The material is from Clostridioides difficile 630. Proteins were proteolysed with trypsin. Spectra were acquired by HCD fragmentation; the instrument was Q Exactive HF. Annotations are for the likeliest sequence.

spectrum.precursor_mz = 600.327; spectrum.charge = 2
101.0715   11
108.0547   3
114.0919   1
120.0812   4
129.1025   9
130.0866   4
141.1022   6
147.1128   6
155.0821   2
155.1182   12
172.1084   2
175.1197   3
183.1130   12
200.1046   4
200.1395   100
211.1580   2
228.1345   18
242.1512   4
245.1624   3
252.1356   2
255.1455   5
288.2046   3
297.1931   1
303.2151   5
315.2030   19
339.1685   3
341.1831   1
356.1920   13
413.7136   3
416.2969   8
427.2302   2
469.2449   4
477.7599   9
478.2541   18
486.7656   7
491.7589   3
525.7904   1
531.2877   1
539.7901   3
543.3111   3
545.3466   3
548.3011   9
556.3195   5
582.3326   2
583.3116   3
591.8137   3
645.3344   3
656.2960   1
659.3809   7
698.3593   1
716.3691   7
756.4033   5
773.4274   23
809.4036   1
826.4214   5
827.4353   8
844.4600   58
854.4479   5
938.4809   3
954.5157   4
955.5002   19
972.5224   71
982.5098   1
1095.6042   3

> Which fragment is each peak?
  147.1128 y1 +K
  303.2151 y2 +R
  416.2969 y3 +L
  545.3466 y4 +E
  659.3809 y5 +N
  773.4274 y6 +N
  844.4600 y7 +A
  972.5224 y8 +Q
  486.7656 y8(2+)
  543.3111 y9(2+) +I
  228.1345 b2 +NI
  356.1920 b3 +Q
  427.2302 b4 +A
  129.1025 y1-H2O
  130.0866 y1-NH3
  756.4033 y6-NH3
  827.4353 y7-NH3
  954.5157 y8-H2O
  955.5002 y8-NH3
  477.7599 y8-H2O(2+)
  478.2541 y8-NH3(2+)
  339.1685 b3-NH3
  200.1395 a2
  591.8137 precursor-NH3(2+)
  172.1084 int(QA-CO)
  200.1046 int(QA)
  242.1512 int(IQ)
  101.0715 Imm-Q

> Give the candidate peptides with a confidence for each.
NIQANNELRK
Confidence: confident, 99%
Close rivals: none close